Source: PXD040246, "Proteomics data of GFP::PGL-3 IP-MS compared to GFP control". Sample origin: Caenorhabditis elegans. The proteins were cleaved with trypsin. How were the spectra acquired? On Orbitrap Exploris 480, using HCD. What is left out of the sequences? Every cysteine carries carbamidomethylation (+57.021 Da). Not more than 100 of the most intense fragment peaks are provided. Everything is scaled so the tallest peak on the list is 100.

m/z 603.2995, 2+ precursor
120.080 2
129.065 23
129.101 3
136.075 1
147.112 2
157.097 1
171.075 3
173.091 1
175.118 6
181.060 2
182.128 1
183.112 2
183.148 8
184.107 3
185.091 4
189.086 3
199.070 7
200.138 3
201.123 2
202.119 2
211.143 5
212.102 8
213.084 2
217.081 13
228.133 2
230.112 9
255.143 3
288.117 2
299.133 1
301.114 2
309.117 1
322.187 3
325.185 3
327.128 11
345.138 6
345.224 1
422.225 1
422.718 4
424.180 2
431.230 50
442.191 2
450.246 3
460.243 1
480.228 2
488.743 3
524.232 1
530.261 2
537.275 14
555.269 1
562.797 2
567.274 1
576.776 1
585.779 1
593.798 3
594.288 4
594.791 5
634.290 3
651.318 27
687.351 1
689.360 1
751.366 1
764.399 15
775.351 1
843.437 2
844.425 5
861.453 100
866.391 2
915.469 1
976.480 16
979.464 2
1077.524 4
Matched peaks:
175.118 → y1 +R
322.187 → y2 +F
450.246 → y3 +Q
537.275 → y4 +S
651.318 → y5 +N
764.399 → y6 +L
861.453 → y7 +P
431.230 → y7 2+
976.480 → y8 +D
488.743 → y8 2+
1077.524 → y9 +T
129.065 → b2 +GA
230.112 → b3 +T
345.138 → b4 +D
442.191 → b5 +P
555.269 → b6 +L
634.290 → y5-NH3
843.437 → y7-H2O
844.425 → y7-NH3
422.225 → y7-H2O 2+
422.718 → y7-NH3 2+
480.228 → y8-NH3 2+
530.261 → y9-H2O 2+
212.102 → b3-H2O
327.128 → b4-H2O
424.180 → b5-H2O
866.391 → b9-H2O
202.119 → a3
594.288 → precursor-H2O 2+
173.091 → AT internal
183.148 → PL-CO internal
185.091 → DP-CO internal
189.086 → TD-CO internal
199.070 → TD-H2O internal
200.138 → LN-CO internal
211.143 → PL internal
213.084 → DP internal
217.081 → TD internal
228.133 → LN internal
288.117 → ATD internal
325.185 → PLN internal
120.080 → imm F
594.791 → precursor-H2O 2+ isotope
Best match: GATDPLNSQFR (confident)
Molecular formula: C51H80N16O18
Precursor mass error: +0.7 ppm
Explained intensity: 89%
Protein: mRNA transport homolog 4 (mtr-4, Q23223)
Organism: Caenorhabditis elegans
Precursor neutral mass: 1204.584 Da
Stretches of unproven order: G1-A2